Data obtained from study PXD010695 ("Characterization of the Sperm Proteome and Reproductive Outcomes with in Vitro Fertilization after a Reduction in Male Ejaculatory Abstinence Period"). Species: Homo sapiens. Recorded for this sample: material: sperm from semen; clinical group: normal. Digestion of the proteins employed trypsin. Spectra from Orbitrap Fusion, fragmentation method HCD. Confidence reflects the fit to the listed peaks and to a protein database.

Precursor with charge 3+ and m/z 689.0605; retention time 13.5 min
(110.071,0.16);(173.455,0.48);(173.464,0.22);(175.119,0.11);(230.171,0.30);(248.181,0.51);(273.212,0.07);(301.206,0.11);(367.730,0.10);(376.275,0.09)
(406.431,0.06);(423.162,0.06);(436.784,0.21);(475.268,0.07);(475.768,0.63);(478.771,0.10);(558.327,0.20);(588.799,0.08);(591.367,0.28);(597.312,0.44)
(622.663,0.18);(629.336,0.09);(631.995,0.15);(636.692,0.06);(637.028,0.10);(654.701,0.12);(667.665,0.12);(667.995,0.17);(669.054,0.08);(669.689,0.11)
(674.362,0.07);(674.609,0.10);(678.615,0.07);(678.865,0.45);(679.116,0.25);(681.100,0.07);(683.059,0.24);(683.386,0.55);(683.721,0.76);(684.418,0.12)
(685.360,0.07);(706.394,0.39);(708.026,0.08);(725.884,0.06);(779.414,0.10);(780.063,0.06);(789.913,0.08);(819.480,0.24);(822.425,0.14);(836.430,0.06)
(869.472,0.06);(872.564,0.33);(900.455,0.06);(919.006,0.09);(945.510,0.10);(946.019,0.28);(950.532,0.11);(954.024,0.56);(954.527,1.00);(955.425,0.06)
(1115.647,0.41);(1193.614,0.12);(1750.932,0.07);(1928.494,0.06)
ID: [TMT6plex]-VK[TMT6plex]ADQDSEAMK[TMT6plex]R (prob. 90%)
Calculated mass: 2064.1606 Da
Share of listed intensity explained: 38%
Bond coverage: 4 of 11
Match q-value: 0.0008
Protein: Talin-1 (TLN1, Q9Y490)
Position in protein: 2444-2455
Neutral mass: 2064.160 Da
Order not fixed by the main ion series: V1-D4, Q5-D6, S7-E8, A9-K11
Fragment annotation:
175.12 y1
230.17 cleaved tag
367.73 y4++
436.78 b4++
475.77 y6++
558.33 b6++
588.80 y8-NH3++
597.31 y8++
683.06 p-H2O+++
683.39 p-NH3+++
683.72 p-NH3+++ M+1
872.56 b4
946.02 b11++
950.53 y6
1115.65 b6
1193.61 y8